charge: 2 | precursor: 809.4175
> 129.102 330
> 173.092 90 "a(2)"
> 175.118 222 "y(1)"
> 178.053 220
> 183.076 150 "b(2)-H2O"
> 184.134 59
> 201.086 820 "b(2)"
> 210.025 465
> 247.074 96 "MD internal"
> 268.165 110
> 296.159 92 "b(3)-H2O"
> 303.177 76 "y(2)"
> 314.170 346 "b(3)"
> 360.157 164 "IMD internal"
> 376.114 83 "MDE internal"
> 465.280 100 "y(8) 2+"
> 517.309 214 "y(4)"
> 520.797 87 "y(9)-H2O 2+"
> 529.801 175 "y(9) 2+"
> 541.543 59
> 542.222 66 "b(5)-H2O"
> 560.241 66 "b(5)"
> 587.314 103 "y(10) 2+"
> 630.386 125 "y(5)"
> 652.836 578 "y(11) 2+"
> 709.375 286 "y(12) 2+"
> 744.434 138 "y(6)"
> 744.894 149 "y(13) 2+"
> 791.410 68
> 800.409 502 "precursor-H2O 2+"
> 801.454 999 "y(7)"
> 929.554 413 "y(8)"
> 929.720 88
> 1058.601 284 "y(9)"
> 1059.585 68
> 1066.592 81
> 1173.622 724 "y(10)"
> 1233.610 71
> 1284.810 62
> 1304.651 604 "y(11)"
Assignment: EAIMDEKGNLTLQR
How sure: near certain, 99%
Also possible: n/a
Calculated mass: 1616.8192 Da
Error: +0.8 ppm
Share of listed intensity explained: 82%
Backbone bonds with an ion: 12 of 13
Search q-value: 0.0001
Order not shown by the fragments: T11-L12

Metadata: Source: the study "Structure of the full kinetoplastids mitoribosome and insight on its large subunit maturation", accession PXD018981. Species listed for the study: Leishmania tarentolae and Trypanosoma cruzi cruzi. The digesting enzyme was trypsin. Acquisition was done on Q Exactive.